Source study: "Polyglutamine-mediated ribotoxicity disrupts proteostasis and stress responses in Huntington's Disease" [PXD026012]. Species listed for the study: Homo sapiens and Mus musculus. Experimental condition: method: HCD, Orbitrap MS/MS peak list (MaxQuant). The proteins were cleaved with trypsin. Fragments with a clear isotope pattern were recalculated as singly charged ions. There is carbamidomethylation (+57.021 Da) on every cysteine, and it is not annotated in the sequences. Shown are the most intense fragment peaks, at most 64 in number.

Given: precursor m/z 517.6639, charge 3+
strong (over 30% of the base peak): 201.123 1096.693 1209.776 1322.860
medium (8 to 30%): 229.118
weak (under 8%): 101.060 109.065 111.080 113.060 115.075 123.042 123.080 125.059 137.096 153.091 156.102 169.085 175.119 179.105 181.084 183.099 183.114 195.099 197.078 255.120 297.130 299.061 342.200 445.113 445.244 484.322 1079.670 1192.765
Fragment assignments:
175.119 y1 +R
484.322 y4 +PLV
1096.693 y9
1209.776 y10 +L
1322.860 y11 +I
229.118 b2 +DI
342.200 b3 +I
1079.670 y9-NH3
201.123 a2
Rank 1: DIILPFRVIPLVR
Confidence in the match: 90%
Theoretical neutral mass: 1549.9708 Da | Mass error: -0.6 ppm | Explained intensity: 82% | Bond coverage: 5 of 12 | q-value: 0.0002